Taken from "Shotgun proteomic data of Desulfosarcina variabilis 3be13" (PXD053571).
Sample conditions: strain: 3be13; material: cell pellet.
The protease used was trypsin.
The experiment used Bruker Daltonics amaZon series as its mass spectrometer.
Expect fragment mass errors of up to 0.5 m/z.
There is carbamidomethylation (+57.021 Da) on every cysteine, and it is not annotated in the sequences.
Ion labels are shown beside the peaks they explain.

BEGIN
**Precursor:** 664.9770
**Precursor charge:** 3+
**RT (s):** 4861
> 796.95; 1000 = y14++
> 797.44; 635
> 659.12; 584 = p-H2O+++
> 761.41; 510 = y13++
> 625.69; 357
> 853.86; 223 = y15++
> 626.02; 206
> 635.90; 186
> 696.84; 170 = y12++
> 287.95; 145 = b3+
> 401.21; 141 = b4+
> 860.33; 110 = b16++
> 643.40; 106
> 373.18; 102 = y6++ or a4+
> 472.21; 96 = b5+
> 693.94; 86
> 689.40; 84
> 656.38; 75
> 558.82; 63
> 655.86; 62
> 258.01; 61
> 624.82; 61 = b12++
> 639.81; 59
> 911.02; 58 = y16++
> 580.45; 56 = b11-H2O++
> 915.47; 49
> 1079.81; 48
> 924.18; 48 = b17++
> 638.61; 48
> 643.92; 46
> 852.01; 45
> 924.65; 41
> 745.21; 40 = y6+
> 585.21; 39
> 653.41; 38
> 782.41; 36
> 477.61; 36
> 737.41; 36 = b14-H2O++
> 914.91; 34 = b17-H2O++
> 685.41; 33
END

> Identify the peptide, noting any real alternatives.
DGDIAEDDAFKAQDQVQK - 99%

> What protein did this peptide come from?
Ribosome-recycling factor (frr, A0A5K8A221, Desulfosarcina ovata), residues 145 to 162.